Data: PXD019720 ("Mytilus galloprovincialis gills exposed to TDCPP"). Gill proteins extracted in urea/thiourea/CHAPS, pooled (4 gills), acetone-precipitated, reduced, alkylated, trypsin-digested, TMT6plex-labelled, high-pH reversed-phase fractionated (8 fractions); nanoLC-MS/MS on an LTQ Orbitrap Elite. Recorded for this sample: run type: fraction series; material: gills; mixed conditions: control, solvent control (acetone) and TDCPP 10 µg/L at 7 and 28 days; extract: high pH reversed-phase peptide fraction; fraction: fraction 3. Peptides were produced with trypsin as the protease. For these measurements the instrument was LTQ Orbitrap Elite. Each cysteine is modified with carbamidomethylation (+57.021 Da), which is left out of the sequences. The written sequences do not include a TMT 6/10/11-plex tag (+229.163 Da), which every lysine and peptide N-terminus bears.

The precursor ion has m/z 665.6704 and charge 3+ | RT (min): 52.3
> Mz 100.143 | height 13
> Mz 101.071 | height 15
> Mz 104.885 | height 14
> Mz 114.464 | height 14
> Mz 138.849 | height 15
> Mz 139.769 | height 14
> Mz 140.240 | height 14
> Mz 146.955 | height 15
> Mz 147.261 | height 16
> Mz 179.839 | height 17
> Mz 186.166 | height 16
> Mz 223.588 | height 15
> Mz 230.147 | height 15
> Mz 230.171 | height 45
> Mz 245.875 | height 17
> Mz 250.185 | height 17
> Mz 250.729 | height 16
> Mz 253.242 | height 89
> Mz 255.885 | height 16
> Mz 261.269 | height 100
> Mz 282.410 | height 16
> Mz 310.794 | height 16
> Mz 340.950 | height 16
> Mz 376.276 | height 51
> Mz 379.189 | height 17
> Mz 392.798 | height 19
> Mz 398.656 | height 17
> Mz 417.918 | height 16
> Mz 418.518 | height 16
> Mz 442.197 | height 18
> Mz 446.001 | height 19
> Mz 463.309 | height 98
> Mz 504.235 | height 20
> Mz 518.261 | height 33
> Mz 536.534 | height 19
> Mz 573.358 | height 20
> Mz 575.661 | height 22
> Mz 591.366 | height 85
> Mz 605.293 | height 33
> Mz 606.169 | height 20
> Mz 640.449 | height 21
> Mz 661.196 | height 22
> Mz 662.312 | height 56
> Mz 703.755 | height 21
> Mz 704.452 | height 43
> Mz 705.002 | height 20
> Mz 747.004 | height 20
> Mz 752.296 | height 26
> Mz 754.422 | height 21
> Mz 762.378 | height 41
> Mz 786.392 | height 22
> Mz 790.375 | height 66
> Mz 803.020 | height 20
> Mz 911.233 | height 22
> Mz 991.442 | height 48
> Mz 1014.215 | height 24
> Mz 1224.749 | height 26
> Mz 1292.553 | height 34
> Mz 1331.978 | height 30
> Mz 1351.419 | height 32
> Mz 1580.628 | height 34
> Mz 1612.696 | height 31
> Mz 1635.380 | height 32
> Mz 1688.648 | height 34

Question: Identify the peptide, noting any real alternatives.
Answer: CQSGQSNNGELQSK
Certainty: 99%
Also possible: none

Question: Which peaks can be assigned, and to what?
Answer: 376.276 [y1 +K], 463.309 [y2 +S], 591.366 [y3 +Q], 704.452 [y4 +L], 518.261 [b2 +CQ], 605.293 [b3 +S], 662.312 [b4 +G], 790.375 [b5 +Q], 991.442 [b7 +SN], 573.358 [y3-H2O], 762.378 [a5], 101.071 [immonium Q], 230.171 [cleaved tag]

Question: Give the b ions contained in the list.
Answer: b2, b3, b4, b5 and b7.

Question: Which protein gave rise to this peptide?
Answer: Putative C1q domain containing protein MgC1q11 (MgC1q11, F0V448), residues 41 to 54.

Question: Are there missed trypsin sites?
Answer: There are none.